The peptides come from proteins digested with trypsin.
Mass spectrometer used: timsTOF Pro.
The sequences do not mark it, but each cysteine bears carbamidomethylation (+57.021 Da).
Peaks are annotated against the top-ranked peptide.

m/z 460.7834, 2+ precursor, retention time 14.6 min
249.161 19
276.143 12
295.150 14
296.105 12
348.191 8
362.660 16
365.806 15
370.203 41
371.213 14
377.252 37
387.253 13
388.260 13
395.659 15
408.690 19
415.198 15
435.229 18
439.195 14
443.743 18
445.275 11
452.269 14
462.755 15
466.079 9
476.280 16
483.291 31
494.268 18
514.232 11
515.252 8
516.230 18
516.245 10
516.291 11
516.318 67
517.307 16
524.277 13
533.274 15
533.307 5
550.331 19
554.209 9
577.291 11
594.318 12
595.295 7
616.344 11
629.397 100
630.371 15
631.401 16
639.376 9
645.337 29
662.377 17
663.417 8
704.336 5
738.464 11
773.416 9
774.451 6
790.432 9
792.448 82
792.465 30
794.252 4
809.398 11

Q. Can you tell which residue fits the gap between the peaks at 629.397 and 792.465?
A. Delta = 163.068; match: tyrosine (Y) (residue mass 163.063).

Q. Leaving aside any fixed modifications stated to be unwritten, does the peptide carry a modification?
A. Negative.

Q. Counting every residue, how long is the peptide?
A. The peptide is 8 residues long.

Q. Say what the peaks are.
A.
y3 +QIK 388.260
y4 +G 445.275
y5 +A 516.318
y6 +L 629.397
y7 +Y 792.465
b4 476.280
b5 +G 533.307
b7 +QI 774.451
b5-NH3 516.291
a3 377.252
parent-NH3^2 452.269
internal YLA 348.191

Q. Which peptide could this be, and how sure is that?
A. KYLAGQIK
Reliability: firm, 99%

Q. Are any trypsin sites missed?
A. n = 1; after K1.

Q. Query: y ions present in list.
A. y3, y4, y5, y6 and y7.

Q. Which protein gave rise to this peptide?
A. Probable coniferyl aldehyde dehydrogenase (calB, Q9A777), residues 477 to 484.